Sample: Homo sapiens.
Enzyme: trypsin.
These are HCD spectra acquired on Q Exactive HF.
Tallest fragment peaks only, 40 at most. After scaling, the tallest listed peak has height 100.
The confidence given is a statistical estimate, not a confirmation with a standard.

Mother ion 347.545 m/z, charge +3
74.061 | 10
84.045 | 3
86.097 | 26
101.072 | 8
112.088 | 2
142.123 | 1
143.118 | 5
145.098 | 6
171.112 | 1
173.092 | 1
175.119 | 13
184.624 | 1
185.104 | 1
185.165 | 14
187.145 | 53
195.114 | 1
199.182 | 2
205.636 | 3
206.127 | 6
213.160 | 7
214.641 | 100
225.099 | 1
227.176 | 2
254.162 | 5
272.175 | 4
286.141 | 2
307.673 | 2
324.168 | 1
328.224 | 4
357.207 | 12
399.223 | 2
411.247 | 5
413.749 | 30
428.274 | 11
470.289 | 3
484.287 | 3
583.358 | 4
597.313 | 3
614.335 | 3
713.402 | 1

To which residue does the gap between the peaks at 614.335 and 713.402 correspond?
The gap is 99.067, which matches valine (V), residue mass 99.068.

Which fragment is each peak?
175.119 y1, 428.274 y3, 214.641 y3++, 614.335 y5, 307.673 y5++, 713.402 y6, 357.207 y6++, 413.749 y7++, 470.289 y8++, 328.224 b3, 411.247 y3-NH3, 206.127 y3-NH3++, 597.313 y5-NH3, 74.061 a1, 187.145 a2, 143.118 VA-CO internal, 171.112 VA internal, 185.165 LV-CO internal, 199.182 LL-CO internal, 213.160 LV internal, 227.176 LL internal, 254.162 PR internal, 286.141 VAD internal, 399.223 LVAD internal, 86.097 immonium L/I, 112.088 immonium R-NH3

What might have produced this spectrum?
{"TLLVADPRR": "99%"}

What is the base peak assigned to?
Ion y3++ is the peak at m/z 214.641: the last 3 residues (PRR), charge 2+.

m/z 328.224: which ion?
Identity of m/z 328.224: b3 - the first 3 residues (TLL), charge 1+.

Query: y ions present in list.
y1, y3, y5, y6, y7 and y8.

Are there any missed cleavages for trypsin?
The count is 1, after R8.